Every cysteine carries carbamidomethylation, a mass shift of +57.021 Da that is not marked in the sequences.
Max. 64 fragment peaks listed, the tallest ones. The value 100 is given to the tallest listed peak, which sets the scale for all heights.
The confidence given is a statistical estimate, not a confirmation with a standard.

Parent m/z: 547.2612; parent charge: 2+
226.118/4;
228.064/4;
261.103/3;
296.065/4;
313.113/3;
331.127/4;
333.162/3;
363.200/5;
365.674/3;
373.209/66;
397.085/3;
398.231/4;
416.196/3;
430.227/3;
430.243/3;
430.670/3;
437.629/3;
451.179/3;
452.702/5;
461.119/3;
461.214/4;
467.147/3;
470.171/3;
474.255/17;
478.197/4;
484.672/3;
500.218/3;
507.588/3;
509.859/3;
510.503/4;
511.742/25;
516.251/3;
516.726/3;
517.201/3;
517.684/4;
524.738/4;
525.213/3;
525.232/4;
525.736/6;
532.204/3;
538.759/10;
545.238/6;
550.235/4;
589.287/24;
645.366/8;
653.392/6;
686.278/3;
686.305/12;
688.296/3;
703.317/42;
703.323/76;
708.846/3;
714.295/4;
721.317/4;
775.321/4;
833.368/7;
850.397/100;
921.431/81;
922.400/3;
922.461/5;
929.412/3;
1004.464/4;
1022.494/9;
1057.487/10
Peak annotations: 226.12: b3-H2O, 313.11: internal NDT-H2O, 331.13: internal NDT, 373.21: y3, 452.70: y8-NH3^2+, 461.21: y8^2+, 474.26: y4, 478.20: internal FNDT, 511.74: y9^2+, 589.29: y5, 686.31: y6-NH3, 703.32: b7-H2O, 703.32: y6, 721.32: b7, 833.37: y7-NH3, 850.40: y7, 921.43: y8, 929.41: b9-H2O, 1004.46: y9-H2O, 1022.49: y9
Candidate: ATAFNDTPEK - confident
Elemental formula: C47H72N12O18
Bond coverage: 7 of 9
Protein: 3-oxoacyl-[acyl-carrier-protein] synthase 2 (CCNA_01750, A0A0H3CA77)
Taxon: Caulobacter vibrioides
Precursor neutral mass: 1092.508 Da
Termini: one end was not made by the enzyme

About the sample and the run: The sample material stems from Caulobacter vibrioides NA1000. Sample conditions: strain: NA1000; material: whole cells. The protease here was trypsin. Instrument used: timsTOF Pro.